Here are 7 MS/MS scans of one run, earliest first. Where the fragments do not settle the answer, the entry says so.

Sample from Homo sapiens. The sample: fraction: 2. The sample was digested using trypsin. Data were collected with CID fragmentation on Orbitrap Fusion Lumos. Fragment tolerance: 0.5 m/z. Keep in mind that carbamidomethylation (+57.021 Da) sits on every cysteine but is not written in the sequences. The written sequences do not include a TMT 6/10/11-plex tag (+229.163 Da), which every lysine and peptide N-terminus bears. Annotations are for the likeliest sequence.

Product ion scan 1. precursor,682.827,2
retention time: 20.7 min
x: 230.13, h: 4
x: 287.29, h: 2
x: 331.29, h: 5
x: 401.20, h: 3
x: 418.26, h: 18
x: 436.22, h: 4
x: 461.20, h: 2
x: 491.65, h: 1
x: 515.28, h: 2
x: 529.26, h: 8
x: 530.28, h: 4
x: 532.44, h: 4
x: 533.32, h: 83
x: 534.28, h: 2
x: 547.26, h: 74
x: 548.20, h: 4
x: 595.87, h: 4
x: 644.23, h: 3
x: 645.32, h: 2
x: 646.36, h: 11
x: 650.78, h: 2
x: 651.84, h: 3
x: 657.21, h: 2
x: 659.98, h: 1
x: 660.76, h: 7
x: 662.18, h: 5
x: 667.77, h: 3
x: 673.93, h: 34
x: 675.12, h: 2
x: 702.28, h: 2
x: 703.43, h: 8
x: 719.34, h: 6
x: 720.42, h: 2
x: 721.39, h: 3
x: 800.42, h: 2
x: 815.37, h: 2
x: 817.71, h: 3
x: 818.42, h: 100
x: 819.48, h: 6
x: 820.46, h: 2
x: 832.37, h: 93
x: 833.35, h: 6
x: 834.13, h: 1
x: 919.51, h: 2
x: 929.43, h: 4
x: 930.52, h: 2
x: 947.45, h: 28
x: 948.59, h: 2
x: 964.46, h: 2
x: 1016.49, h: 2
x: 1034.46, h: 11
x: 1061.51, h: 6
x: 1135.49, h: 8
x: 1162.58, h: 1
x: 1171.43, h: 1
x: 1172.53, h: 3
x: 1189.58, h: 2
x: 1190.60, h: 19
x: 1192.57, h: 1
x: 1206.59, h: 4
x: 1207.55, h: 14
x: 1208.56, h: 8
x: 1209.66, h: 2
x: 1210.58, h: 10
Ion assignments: 331.29 [b1], 418.26 [y3 or b2], 515.28 [b3-H2O], 529.26 [y4-H2O], 533.32 [b3], 534.28 [b3 isotope], 547.26 [y4], 548.20 [y4 isotope], 644.23 [y5-H2O], 646.36 [b4], 662.18 [y5], 673.93 [p-H2O++], 703.43 [b5], 719.34 [y6], 720.42 [y6 isotope], 800.42 [b6-H2O], 818.42 [b6], 819.48 [b6 isotope], 832.37 [y7], 833.35 [y7 isotope], 919.51 [a7], 947.45 [y8 or b7], 1016.49 [y9-H2O], 1034.46 [y9], 1061.51 [b8], 1172.53 [b9-H2O], 1190.60 [b9]
Candidate peptides: {"TSDLGDENER": "very strong, 99%"}
Modifications: only the fixed ones
Chemical formula: C51[13C]4H90N15[15N]O24
Explained intensity: 82%
Specificity: one end was not made by the enzyme

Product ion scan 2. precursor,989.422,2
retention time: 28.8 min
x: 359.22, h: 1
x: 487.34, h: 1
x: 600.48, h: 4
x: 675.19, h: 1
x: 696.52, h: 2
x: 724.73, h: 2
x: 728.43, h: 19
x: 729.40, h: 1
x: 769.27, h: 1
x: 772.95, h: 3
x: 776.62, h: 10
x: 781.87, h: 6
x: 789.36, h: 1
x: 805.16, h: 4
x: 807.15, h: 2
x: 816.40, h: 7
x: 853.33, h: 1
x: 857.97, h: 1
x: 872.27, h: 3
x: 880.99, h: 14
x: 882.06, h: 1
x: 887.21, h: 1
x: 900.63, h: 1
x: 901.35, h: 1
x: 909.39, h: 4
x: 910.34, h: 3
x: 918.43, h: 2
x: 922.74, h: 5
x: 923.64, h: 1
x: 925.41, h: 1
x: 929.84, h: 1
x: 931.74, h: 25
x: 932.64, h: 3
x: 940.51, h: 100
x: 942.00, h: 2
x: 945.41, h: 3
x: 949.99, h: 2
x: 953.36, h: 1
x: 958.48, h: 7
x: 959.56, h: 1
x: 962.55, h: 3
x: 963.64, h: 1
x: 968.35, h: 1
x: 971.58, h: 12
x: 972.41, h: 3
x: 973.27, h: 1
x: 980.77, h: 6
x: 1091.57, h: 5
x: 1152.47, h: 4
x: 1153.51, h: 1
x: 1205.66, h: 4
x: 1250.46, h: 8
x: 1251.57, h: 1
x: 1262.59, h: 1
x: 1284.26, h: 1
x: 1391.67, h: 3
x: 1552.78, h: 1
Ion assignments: 600.48 [b3], 675.19 [y7-H3PO4], 728.43 [b4], 729.40 [b4 isotope], 781.87 [b12++], 789.36 [y8-H3PO4], 816.40 [b13-H3PO4++], 880.99 [b14-H3PO4++], 918.43 [y9-H3PO4], 940.51 [p-H3PO4++], 945.41 [b6-NH3], 962.55 [b6], 963.64 [b6 isotope], 1091.57 [b7], 1152.47 [y11-H3PO4], 1153.51 [y11-H3PO4 isotope], 1205.66 [b8], 1250.46 [y11], 1251.57 [y11 isotope], 1391.67 [b10]
Candidate peptides: {"EQLQPHENGEGNS[Phospho]ET": "very strong, 98%"}
Modifications: phosphorylation on S13
Chemical formula: C74[13C]4H122N22[15N]O35P
Explained intensity: 61%

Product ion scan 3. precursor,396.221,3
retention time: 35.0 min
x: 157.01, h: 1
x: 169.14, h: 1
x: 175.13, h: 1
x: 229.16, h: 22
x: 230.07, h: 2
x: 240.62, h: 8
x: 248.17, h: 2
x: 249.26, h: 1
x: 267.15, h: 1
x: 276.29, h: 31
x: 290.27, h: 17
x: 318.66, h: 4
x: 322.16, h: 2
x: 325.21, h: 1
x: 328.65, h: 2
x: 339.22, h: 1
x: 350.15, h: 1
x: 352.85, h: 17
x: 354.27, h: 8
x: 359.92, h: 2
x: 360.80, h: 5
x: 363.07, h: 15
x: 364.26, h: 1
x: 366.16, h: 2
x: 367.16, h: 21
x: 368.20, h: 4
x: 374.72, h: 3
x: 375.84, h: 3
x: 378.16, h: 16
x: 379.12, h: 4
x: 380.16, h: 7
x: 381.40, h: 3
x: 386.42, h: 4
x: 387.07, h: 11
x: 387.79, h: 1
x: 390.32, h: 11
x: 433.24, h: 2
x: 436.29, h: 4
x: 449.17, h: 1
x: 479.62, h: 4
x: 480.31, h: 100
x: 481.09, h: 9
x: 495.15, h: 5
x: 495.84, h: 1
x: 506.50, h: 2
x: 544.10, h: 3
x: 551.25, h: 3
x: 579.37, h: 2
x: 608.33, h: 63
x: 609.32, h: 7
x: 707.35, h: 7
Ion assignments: 240.62 [b2++], 276.29 [y4++], 290.27 [b3++], 318.66 [b4++], 354.27 [y6++], 367.16 [b1], 368.20 [b1 isotope], 390.32 [p-H2O+++], 433.24 [b6++], 436.29 [y3], 480.31 [b2], 551.25 [y4], 608.33 [y5], 609.32 [y5 isotope], 707.35 [y6]
Candidate peptides: {"HLVGDNFR": "very strong, 99%"}
Modifications: only the fixed ones
Chemical formula: C50[13C]4H84N15[15N]O14
Explained intensity: 64%
Specificity: one end was not made by the enzyme

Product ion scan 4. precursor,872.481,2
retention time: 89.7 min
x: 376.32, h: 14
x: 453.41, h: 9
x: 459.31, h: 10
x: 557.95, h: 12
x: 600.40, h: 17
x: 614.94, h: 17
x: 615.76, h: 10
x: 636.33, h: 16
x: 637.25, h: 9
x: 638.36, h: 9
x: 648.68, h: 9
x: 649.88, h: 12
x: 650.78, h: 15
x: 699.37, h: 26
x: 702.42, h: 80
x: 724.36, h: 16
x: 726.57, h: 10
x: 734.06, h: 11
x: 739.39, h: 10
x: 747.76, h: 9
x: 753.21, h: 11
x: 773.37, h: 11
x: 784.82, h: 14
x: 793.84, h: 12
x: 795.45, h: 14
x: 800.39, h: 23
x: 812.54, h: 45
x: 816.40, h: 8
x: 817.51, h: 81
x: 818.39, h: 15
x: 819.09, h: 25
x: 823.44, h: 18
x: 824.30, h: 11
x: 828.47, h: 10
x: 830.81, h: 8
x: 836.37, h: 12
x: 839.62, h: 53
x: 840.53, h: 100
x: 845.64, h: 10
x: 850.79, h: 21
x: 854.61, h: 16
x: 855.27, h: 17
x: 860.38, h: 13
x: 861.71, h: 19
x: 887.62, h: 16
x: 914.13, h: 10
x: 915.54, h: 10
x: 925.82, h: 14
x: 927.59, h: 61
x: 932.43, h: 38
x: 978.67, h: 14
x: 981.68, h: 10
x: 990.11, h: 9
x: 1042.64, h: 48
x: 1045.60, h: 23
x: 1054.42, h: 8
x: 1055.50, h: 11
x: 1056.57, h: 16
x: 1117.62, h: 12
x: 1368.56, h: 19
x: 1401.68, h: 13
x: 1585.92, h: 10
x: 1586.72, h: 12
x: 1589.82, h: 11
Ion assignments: 376.32 [y1], 453.41 [b2-H2O], 600.40 [b3], 699.37 [b4], 702.42 [y3], 795.45 [b5-NH3], 800.39 [y4-NH3], 812.54 [b5], 817.51 [y4], 818.39 [y4 isotope], 927.59 [b6], 932.43 [y5], 1042.64 [b7], 1045.60 [y6], 1401.68 [y9]
Candidate peptides: {"LQEVLN[Deamidated]DYYK": "very strong, 99%"}
Modifications: deamidation on N6
Chemical formula: C75[13C]8H128N14[15N]2O24
Explained intensity: 41%

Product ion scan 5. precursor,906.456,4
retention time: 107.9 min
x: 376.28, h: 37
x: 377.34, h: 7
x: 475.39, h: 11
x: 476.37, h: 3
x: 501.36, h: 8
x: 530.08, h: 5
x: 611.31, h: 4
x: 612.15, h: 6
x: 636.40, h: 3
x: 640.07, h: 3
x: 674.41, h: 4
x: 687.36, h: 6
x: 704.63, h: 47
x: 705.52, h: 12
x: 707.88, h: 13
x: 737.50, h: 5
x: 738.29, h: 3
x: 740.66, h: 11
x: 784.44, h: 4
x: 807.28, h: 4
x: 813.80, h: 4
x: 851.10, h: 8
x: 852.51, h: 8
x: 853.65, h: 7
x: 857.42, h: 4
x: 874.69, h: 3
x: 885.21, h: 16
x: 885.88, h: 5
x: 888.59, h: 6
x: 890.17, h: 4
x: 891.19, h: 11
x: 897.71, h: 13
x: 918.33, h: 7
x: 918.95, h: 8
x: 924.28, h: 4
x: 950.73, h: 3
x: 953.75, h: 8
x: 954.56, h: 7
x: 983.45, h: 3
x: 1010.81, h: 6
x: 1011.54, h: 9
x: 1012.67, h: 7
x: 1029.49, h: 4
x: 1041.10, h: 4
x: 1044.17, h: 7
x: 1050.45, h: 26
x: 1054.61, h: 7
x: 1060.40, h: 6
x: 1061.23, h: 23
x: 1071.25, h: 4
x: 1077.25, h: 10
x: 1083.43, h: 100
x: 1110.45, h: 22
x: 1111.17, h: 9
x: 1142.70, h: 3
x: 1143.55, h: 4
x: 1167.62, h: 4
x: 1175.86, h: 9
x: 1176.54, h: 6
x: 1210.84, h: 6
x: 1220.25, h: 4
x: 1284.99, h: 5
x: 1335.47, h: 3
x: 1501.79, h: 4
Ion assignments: 376.28 [y1], 377.34 [y1 isotope], 475.39 [y2], 476.37 [y2 isotope], 501.36 [b6++], 640.07 [b9++], 674.41 [b2], 704.63 [b10++], 737.50 [y4], 852.51 [y5], 953.75 [b15++ or y6], 1050.45 [y17-H2O++], 1054.61 [y7], 1110.45 [b18++], 1167.62 [y8-H2O], 1175.86 [b19++], 1335.47 [b22++]
Candidate peptides: {"SKGGNVGYGEPSDQADVVMSMTTDDFVK isolated at M+1": "strong, 95%"}
Modifications: only the fixed ones
Chemical formula: C147[13C]12H252N35[15N]3O53S2
Explained intensity: 35%

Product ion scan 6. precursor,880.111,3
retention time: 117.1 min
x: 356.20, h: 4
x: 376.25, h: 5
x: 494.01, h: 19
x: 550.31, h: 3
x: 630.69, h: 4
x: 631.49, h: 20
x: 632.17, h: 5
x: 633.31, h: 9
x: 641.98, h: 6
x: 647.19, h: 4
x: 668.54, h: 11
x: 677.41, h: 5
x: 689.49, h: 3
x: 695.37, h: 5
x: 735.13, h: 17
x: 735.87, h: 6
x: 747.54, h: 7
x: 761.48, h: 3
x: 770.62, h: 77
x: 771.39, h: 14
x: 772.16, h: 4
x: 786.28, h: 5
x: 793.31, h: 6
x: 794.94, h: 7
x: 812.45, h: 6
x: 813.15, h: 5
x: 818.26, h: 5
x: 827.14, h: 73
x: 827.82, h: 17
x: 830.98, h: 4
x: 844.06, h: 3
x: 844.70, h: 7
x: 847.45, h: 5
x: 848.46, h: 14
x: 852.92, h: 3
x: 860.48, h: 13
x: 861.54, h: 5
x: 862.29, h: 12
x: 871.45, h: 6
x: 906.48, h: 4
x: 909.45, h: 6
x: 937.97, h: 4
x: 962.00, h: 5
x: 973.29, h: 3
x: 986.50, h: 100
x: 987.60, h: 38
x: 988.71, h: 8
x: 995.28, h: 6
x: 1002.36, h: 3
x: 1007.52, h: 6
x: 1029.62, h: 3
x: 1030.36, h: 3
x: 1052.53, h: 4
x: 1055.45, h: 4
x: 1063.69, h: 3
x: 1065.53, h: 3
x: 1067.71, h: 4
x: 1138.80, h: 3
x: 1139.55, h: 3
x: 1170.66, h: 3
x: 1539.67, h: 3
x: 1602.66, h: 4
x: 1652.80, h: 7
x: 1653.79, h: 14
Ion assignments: 376.25 [y1], 494.01 [y7++], 550.31 [y8++], 631.49 [y4], 641.98 [b10++], 668.54 [b11-H2O++], 677.41 [b11++], 735.13 [b12++], 747.54 [b5], 761.48 [b13-H2O++], 770.62 [b13++], 827.14 [b14++], 860.48 [b6], 861.54 [b6 isotope], 871.45 [y6-H2O], 986.50 [y7], 987.60 [y7 isotope], 1007.52 [b7], 1170.66 [y9], 1539.67 [b13], 1652.80 [b14]
Candidate peptides: {"N[Deamidated]GMTLLM[Oxidation]MGSADALPEEPSAK": "weak, 60%", "N[Deamidated]GMTLLMM[Oxidation]GSADALPEEPSAK": "very weak, 5%", "N[Deamidated]GM[Oxidation]TLLMMGSADALPEEPSAK": "very weak, 5%", "none of these": "very weak, 30%"}

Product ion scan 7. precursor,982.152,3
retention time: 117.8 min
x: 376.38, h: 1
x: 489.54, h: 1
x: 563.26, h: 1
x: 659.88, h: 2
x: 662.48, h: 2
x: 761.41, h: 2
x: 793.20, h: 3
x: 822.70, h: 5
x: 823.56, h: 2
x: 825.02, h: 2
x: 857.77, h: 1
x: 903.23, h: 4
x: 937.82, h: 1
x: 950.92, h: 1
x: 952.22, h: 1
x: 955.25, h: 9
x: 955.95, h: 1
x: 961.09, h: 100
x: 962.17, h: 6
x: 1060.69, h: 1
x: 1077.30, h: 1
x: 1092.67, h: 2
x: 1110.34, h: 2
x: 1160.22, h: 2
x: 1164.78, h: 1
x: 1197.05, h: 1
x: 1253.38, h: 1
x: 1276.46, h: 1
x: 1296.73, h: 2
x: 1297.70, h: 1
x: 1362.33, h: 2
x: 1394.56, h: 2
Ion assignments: 662.48 [b4], 761.41 [b5], 822.70 [y11++]
Candidate peptides: {"GFEVVYM[Oxidation]TEPIDEYCVQQLK and a sodium ion in place of a proton (+21.982 Da), position not fixed by the fragments": "weak, 40%", "none of these": "weak, 60%"}